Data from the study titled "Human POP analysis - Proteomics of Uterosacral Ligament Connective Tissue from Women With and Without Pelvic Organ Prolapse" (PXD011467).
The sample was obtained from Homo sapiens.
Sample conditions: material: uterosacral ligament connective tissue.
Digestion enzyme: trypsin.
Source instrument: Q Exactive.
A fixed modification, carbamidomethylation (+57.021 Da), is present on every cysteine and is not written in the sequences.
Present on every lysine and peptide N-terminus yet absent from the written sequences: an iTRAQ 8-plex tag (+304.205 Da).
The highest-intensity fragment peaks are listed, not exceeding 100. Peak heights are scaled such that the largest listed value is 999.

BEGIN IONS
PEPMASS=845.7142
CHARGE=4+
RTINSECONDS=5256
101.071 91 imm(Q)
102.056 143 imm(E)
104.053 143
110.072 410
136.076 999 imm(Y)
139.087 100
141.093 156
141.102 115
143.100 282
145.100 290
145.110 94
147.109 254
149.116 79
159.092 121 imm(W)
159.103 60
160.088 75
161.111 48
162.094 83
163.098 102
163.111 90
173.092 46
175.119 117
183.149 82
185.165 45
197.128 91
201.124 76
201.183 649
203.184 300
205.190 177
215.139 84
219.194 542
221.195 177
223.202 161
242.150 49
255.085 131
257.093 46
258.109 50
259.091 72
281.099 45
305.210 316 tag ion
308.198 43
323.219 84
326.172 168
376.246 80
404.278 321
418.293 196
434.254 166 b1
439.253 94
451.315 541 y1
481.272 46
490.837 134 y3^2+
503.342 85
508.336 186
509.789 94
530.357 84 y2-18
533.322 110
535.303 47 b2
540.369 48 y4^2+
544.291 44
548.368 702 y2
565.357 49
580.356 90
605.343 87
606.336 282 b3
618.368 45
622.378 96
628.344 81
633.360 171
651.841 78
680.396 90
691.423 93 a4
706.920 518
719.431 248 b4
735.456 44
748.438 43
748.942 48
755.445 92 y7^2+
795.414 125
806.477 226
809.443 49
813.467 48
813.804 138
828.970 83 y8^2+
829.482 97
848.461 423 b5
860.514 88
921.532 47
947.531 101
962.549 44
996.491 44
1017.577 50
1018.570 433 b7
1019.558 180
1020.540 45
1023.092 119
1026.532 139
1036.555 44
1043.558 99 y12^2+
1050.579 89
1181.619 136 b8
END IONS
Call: ETAIELGYLTAEQFDEWVKPK
ID confidence: 99%
Mods: only the fixed ones | Chemical formula: C135[13C]21H243N34[15N]3O45 | Calculated monoisotopic mass: 3378.8479 Da | Error: -6.0 ppm | Intensity explained: 35% | Cleavages seen: 14 of 20 | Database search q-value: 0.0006 | Source protein: Fumarate hydratase, mitochondrial (FH, P07954)